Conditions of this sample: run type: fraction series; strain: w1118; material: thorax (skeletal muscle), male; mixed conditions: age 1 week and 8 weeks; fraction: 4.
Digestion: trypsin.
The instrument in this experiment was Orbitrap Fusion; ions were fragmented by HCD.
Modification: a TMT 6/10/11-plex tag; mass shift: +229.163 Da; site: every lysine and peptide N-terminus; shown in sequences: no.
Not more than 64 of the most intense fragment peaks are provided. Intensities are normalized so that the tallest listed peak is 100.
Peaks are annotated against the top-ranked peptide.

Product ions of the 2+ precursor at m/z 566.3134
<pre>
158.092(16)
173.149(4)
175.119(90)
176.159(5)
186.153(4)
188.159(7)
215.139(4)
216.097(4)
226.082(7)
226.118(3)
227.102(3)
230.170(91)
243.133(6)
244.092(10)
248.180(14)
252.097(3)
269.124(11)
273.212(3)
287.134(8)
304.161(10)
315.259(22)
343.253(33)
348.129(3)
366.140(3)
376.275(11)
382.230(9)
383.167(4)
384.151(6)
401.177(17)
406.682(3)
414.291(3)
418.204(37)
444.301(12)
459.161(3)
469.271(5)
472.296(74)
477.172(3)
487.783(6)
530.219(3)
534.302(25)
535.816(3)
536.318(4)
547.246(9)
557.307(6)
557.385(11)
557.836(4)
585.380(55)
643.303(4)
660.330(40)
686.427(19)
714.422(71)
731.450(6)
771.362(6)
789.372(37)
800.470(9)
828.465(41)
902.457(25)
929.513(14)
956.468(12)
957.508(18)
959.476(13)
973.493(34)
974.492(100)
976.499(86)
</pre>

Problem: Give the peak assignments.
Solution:
y1 +R: 175.12
y2 +E: 304.16
y3 +N: 418.20
y4 +E: 547.25
y5 +L: 660.33
y6 +E: 789.37
b1 +L: 343.25
b2 +E: 472.30
b3 +L: 585.38
b4 +E: 714.42
b5 +N: 828.47
b6 +E: 957.51
y1-17: 158.09
y2-17: 287.13
y3-17: 401.18
y4-17: 530.22
y5-17: 643.30
y6-18: 771.36
a1: 315.26
a2: 444.30
a3: 557.39
a4: 686.43
a5: 800.47
a6: 929.51
prec-18^2: 557.31
EL-28 internal: 215.14
EN-28 internal: 216.10
EN-18 internal: 226.08
EL internal: 243.13
EN internal: 244.09
intact tag: 230.17

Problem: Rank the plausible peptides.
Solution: LELENER
Estimated probability: 0.99

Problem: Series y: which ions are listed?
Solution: y1, y2, y3, y4, y5 and y6.

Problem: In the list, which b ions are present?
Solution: b1, b2, b3, b4, b5 and b6.